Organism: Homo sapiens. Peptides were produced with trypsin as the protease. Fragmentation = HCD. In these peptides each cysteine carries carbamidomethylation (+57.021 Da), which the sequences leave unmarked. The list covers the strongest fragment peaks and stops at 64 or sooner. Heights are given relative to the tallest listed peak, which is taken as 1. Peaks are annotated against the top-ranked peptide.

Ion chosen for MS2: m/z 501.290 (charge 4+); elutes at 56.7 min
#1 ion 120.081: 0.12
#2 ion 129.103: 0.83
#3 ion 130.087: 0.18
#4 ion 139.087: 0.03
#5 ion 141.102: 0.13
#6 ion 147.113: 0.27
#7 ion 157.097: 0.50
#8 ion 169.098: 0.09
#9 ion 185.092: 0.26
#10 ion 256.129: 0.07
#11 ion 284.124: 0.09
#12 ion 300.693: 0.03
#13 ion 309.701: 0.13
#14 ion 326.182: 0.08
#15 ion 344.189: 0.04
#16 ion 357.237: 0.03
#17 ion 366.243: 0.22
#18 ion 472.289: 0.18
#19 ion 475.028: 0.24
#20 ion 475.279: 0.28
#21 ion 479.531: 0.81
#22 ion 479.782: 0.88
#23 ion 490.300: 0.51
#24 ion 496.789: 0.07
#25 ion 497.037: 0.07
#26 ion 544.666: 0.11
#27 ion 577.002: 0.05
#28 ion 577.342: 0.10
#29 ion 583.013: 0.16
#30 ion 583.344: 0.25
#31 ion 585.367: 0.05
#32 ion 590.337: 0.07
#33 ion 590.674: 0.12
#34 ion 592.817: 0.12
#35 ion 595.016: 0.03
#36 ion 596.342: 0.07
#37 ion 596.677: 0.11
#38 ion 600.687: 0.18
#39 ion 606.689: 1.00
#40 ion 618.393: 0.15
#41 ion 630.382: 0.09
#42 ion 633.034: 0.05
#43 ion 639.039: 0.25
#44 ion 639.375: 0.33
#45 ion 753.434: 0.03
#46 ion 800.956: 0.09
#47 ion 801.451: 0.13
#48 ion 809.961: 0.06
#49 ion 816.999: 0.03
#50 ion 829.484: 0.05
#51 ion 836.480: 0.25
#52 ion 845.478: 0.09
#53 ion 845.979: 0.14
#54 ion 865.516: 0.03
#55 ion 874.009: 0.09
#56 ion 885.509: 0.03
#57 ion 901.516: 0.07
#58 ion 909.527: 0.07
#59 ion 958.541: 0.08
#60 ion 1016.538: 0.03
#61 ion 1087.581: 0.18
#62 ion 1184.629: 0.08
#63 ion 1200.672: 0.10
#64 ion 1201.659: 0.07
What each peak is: 147.113 = y1 | 490.300 = y5 | 618.393 = y6 | 309.701 = y6^2 | 366.243 = y7^2 | 544.666 = y14^3 | 874.009 = y15^2 | 583.013 = y15^3 | 909.527 = y16^2 | 606.689 = y16^3 | 639.039 = y17^3 | 479.531 = y17^4 | 185.092 = b2 | 256.129 = b3 | 753.434 = b7 | 129.103 = y1-H2O | 130.087 = y1-NH3 | 472.289 = y5-H2O | 300.693 = y6-H2O^2 | 357.237 = y7-H2O^2 | 157.097 = a2 | 496.789 = prec-H2O^4 | 497.037 = prec-NH3^4 | 141.102 = int(PA-CO) | 169.098 = int(PA) | 284.124 = int(PAD) | 120.081 = imm(F) | 479.782 = y17^4 13C | 583.344 = y15^3 13C | 639.375 = y17^3 13C
Suggested sequence: SPADLIRFIEELKGGTKK
Conf.: 0.99
PTMs: none
Monoisotopic mass: 2001.1259 Da
Matched intensity: 71%
Bond coverage: 9 of 17
From protein: Protein OS-9 (OS9, Q13438)
Taxon: Homo sapiens
Observed mass: 2001.131 Da